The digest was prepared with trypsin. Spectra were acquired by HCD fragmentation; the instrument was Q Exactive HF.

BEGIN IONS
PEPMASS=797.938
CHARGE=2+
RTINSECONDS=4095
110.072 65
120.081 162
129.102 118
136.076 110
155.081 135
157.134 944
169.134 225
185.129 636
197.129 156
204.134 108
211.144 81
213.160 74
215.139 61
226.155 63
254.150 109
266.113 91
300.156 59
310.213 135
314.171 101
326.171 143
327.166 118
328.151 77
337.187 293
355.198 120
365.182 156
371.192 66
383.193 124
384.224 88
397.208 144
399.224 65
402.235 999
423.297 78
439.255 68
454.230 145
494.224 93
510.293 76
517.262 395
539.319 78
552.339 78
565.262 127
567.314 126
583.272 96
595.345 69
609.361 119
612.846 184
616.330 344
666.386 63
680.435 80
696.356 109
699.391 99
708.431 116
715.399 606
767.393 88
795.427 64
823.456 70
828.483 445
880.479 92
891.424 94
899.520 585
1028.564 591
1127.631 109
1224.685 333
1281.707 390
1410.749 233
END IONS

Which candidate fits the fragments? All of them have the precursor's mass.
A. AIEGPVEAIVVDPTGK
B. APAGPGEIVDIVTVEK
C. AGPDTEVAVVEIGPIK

Answer: A
Tally of matched b and y ions: 20 for A, 0 for B and 0 for C.

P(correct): 99%
Peak labels: 129.102 y1-H2O | 155.081 int. GP | 157.134 a2 | 169.134 int. PV-CO | 185.129 b2 | 197.129 int. PV | 204.134 y2 | 213.160 int. IV | 254.150 int. GPV | 300.156 int. IEG | 314.171 b3 | 326.171 int. PVE | 371.192 b4 | 383.193 int. EGPV | 384.224 y4-H2O | 397.208 int. IEGP | 402.235 y4 | 510.293 int. PVEAI | 517.262 y5 | 539.319 a6 | 567.314 b6 | 609.361 int. PVEAIV | 612.846 y12²⁺ | 616.330 y6 | 696.356 b7 | 715.399 y7 | 767.393 b8 | 828.483 y8 | 880.479 b9 | 899.520 y9 | 1028.564 y10 | 1127.631 y11 | 1224.685 y12 | 1281.707 y13 | 1410.749 y14